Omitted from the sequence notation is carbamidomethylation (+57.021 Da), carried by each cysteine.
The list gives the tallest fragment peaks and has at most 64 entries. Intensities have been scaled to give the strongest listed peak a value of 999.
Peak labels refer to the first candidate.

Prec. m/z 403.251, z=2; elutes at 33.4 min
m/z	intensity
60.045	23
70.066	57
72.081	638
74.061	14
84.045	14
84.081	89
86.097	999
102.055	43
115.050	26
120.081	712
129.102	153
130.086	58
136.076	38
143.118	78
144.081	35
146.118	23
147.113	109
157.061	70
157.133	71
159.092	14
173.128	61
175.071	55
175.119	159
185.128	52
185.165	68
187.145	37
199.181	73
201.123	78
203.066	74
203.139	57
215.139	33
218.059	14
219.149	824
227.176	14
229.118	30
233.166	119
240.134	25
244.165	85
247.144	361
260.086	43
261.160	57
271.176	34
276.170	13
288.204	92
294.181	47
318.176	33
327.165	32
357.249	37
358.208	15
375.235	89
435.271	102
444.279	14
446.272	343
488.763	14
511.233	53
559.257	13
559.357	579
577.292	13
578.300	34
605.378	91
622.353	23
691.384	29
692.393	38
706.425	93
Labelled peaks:
immonium L/I	86.097
a2	219.149
immonium F	120.081
immonium V	72.081
y5	559.357
b2	247.144
y4	446.272
y1	175.119
internal FL-CO	233.166
y6	706.425
y2	288.204
y3	375.235
internal SI	201.123
internal LA-CO	157.133
internal SI-CO	173.128
internal FL	261.160
internal LA	185.128
y2-NH3	271.176
immonium S	60.045
y3-NH3	358.208
What it could be:
- VFLASIR (0.99)
Chemical formula: C38H64N10O9
Backbone bonds with an ion: 6 of 6
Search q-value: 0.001
Protein: Staphylococcal nuclease domain-containing protein 1 (PSYICH_LOCUS7864, A0A9P0CYG5)
Location: 360-366
Precursor neutral mass: 804.487 Da

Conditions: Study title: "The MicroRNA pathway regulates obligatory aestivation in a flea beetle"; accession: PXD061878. Derived from Psylliodes chrysocephalus. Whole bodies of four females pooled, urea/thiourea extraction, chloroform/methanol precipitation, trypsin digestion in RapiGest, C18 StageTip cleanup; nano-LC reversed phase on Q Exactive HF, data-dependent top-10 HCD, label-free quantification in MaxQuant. Conditions of this sample: material: whole body, adult females (pool of 4). Digest: trypsin. Peptides were fragmented with HCD.